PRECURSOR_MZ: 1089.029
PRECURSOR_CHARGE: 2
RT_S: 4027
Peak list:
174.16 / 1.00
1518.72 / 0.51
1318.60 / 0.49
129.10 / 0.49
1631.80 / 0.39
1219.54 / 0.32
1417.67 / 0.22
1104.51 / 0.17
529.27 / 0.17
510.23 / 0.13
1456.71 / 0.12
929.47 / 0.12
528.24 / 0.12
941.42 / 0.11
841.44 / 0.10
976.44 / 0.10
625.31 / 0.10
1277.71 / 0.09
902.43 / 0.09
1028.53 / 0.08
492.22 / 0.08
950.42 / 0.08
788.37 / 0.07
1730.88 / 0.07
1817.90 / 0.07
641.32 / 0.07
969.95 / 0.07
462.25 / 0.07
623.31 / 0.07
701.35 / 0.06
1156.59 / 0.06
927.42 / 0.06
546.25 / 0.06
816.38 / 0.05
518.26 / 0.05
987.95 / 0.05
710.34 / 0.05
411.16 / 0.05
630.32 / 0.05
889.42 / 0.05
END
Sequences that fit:
  GGGSTSVITVVDQSTYYTWR (high, 99%)
Modified residues: none | Formula: C96H145N25O33 | Theoretical neutral mass: 2176.0437 Da | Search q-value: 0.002 | Source protein: Secreted beta-glucosidase SUN41 (SUN41, Q59NP5) | Location: 290-309 | Taxon: Candida albicans | Termini: one end was not made by the enzyme | Order not shown by the fragments: G1-T5, T18-R20
Peak labels: y3 (462.25); y4 (625.31); y5 (788.37); y6 (889.42); y7 (976.44); y8 (1104.51); y9 (1219.54); y10 (1318.60); y11 (1417.67); y12 (1518.72); y13 (1631.80); y14 (1730.88); y15 (1817.90); b7 (546.25); b7-H2O (528.24); b8-H2O (641.32); b10-H2O (841.44); a7 (518.26)

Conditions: Sample organism: Candida albicans. Conditions of this sample: strain: SC5314; material: biofilm-derived extracellular vesicles; medium: RPMI 1640 with HEPES; time: 48 h biofilm growth. Proteolysis was carried out with trypsin. The instrument was Q Exactive HF.